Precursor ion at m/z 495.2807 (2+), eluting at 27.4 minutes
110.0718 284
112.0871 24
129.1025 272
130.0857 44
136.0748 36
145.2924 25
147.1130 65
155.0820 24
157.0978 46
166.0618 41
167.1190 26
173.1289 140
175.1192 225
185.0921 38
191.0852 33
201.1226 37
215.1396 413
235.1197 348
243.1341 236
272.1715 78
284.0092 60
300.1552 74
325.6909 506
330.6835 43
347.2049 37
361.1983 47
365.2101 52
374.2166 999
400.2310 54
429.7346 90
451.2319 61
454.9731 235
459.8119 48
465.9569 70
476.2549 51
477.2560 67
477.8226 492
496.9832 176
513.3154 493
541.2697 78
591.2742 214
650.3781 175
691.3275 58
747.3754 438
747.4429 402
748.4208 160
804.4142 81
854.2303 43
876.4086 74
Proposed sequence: LEPHLQPR
Reliability: 99%
Chemical formula: C44H72N14O12
Bond coverage: 6 of 7
Taxon: Homo sapiens
Measured neutral mass: 988.547 Da
Stretches of unproven order: L1-E2
Marked peaks: y1 (175.1192), y2 (272.1715), y3 (400.2310), y4 (513.3154), y5 (650.3781), y5^2 (325.6909), y6^2 (374.2166), b2 (243.1341), y7-18^2 (429.7346), a2 (215.1396), int PH (235.1197), imm H (110.0718), imm R-17 (112.0871)

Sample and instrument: Source organism: Homo sapiens. Protease used: trypsin. Fragmentation was done with HCD.